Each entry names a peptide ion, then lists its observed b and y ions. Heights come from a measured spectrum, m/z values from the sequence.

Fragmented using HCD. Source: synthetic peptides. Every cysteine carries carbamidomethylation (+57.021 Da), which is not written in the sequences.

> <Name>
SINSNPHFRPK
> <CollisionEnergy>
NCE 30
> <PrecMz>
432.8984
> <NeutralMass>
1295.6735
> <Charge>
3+
m/z | int | ion
:--- | :--- | :---
147.113 | 1 | y1
201.123 | 19 | b2
244.166 | 11 | y2
342.701 | 22 | y5^2
391.227 | 50 | y6^2
400.267 | 10 | y3
448.248 | 10 | y7^2
491.764 | 21 | y8^2
547.335 | 28 | y4
548.786 | 100 | y9^2
605.328 | 4 | y10^2
684.394 | 16 | y5
781.447 | 82 | y6
895.490 | 10 | y7
982.522 | 2 | y8

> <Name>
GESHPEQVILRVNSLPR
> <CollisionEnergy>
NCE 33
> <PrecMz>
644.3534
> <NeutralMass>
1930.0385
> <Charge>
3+
m/z | int | ion
:--- | :--- | :---
175.119 | 2 | y1
187.071 | 2 | b2
272.172 | 2 | y2
274.103 | 1 | b3
383.162 | 12 | b7^2
385.256 | 1 | y3
411.162 | 9 | b4
421.254 | 1 | y7^2
472.288 | 1 | y4
477.796 | 1 | y8^2
508.215 | 1 | b5
534.338 | 1 | y9^2
583.872 | 1 | y10^2
586.331 | 1 | y5
623.831 | 1 | b11^2
637.258 | 1 | b6
647.901 | 7 | y11^2
685.399 | 2 | y6
712.423 | 4 | y12^2
760.949 | 100 | y13^2
765.316 | 1 | b7
773.902 | 1 | b14^2
829.478 | 4 | y14^2
864.385 | 1 | b8
872.995 | 3 | y15^2
977.469 | 1 | b9

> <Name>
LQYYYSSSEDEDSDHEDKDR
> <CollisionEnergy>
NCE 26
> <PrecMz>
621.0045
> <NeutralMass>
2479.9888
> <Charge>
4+
m/z | int | ion
:--- | :--- | :---
175.119 | 15 | y1
242.150 | 27 | b2
405.213 | 16 | b3
418.241 | 4 | y3
501.218 | 12 | y8^2
526.205 | 5 | y13^3
533.268 | 5 | y4
558.731 | 19 | y9^2
568.277 | 27 | b4
623.253 | 29 | y10^2
680.766 | 100 | y11^2
731.340 | 15 | b5
745.287 | 61 | y12^2
747.289 | 7 | y18^3
788.803 | 68 | y13^2
832.319 | 42 | y14^2
875.835 | 32 | y15^2
957.367 | 23 | y16^2

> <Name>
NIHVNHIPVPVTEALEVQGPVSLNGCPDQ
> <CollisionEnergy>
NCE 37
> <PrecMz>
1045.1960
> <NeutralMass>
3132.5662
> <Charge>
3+
m/z | int | ion
:--- | :--- | :---
147.076 | 30 | y1
228.134 | 5 | b2
262.103 | 39 | y2
358.185 | 3 | b6^2
359.156 | 100 | y3
365.193 | 26 | b3
414.727 | 8 | b7^2
463.254 | 7 | b8^2
464.262 | 19 | b4
512.788 | 17 | b9^2
519.187 | 6 | y4
561.314 | 7 | b10^2
578.305 | 10 | b5
610.849 | 7 | b11^2
661.372 | 4 | b12^2
690.251 | 3 | y6
715.363 | 50 | b6
725.894 | 14 | b13^2
761.412 | 23 | b14^2
817.954 | 3 | b15^2
828.448 | 74 | b7
882.476 | 7 | b16^2
925.500 | 5 | b8
1024.550 | 51 | b19^2
1024.569 | 51 | b9
1143.510 | 2 | y11
1220.690 | 8 | b11
1521.817 | 3 | b14
1763.944 | 3 | b16